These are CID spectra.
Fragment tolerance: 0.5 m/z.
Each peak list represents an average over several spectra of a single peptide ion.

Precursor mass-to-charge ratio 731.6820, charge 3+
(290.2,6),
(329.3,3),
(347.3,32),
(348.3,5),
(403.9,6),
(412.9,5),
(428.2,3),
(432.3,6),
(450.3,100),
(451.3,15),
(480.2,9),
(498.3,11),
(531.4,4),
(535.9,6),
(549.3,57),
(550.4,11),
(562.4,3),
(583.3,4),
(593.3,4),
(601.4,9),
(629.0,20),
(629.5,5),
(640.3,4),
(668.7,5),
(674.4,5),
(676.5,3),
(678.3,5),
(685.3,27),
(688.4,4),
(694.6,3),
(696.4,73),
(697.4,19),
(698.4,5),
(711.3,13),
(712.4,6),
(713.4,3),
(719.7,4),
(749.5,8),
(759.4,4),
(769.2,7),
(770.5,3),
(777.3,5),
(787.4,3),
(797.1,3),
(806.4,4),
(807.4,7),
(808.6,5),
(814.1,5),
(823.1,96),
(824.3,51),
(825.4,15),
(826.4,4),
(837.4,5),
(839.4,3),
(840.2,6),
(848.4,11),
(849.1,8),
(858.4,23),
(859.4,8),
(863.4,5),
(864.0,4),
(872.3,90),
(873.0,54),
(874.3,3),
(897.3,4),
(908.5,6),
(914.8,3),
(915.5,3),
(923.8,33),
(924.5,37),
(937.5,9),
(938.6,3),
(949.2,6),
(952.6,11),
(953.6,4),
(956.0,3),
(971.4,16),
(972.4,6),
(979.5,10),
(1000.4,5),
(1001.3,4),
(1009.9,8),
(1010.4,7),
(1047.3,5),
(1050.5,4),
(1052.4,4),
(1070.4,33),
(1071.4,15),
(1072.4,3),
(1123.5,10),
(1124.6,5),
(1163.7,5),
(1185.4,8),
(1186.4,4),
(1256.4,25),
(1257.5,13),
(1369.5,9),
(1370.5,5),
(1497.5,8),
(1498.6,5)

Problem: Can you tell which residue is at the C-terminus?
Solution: The residue is arginine (R).

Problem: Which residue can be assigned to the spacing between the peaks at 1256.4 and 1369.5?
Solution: Observed difference: 113.1. Matching residue: leucine or isoleucine (L/I). Residue mass: 113.1.

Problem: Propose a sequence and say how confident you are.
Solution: GPETLCGAELVDALQFVCGDR (very high)

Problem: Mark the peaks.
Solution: 290.2: y2+, 347.3: y3+, 432.3: y4-H2O+, 450.3: y4+, 451.3: y4+ M+1, 480.2: b5-H2O+, 498.3: b5+, 549.3: y5+, 550.4: y5+ M+1, 562.4: y10++, 583.3: b6-H2O+, 601.4: b6+, 629.0: b13++, 640.3: b7-H2O+, 678.3: y6-H2O+, 685.3: b14++, 696.4: y6+, 697.4: y6+ M+1, 711.3: b8-H2O+, 712.4: b8-H2O+ M+1, 749.5: b15++, 797.1: y15++, 806.4: y7-H2O+, 807.4: y7-NH3+, 823.1: b16++, 848.4: y16++, 858.4: b9+, 859.4: b9+ M+1, 872.3: b17++, 923.8: b18++, 937.5: y8+, 938.6: y8+ M+1, 952.6: b19++, 971.4: b10+, 972.4: b10+ M+1, 1009.9: b20++, 1070.4: b11+, 1071.4: b11+ M+1, 1123.5: y10+, 1124.6: y10+ M+1, 1256.4: b13+, 1257.5: b13+ M+1, 1369.5: b14+, 1370.5: b14+ M+1

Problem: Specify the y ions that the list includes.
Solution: y2, y3, y4, y5, y6, y8, y10, y15 and y16.

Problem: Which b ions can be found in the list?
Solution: b5, b6, b9, b10, b11, b13, b14, b15, b16, b17, b18, b19 and b20.

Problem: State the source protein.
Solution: Insulin-like growth factor 1 (IGF1, P05019), residues 49 to 69.

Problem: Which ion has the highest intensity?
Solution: m/z 450.3 = y4+; the last 4 residues (CGDR), charge 1+.